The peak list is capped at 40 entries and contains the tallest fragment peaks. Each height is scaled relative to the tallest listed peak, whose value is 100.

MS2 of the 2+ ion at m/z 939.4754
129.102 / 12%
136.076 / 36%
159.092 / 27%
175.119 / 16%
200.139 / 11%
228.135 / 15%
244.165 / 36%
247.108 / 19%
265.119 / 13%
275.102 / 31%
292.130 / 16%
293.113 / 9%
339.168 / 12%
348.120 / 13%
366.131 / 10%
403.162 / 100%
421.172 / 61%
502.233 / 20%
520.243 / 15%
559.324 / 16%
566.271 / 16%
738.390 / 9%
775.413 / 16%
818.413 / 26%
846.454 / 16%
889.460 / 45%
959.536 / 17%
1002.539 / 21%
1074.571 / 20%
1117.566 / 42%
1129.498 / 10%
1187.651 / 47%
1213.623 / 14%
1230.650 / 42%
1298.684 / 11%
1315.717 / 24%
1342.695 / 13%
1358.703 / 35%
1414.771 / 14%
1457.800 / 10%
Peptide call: EYQVQLDIAMQSGK[+43.0058]PK (confidence 0.85) or none of these (confidence 0.15)
Taxon: Enterobacter cloacae | Measured neutral mass: 1876.936 Da | Order not shown by the fragments: E1-Y2, M10-Q11, S12-K14, P15-K16
Peaks accounted for:
129.10	y1-H2O
136.08	immonium Y
200.14	internal QV-CO
228.14	internal QV
244.17	y2
265.12	a2
275.10	b2-H2O
292.13	internal YQ
293.11	b2
403.16	b3-H2O
421.17	b3
502.23	b4-H2O
520.24	b4
559.32	y5
818.41	y7
889.46	y8
1002.54	y9
1117.57	y10
1213.62	y11-NH3
1230.65	y11
1358.70	y12
1457.80	y13

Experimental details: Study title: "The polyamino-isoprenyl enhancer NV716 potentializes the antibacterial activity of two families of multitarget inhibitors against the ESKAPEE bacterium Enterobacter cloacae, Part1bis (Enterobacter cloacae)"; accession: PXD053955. The sample derives from Enterobacter cloacae. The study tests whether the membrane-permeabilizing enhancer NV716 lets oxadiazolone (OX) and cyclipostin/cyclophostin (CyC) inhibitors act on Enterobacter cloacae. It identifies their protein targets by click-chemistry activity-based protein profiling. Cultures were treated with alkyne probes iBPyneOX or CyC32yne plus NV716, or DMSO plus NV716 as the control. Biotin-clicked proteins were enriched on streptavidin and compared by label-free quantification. Experimental condition: strain: ATCC 23355; material: cell lysate; extract: streptavidin enrichment of click-labelled proteins. The proteins had been digested by trypsin. Run on Q Exactive Plus. Fragments with a clear isotope pattern were recalculated as singly charged ions.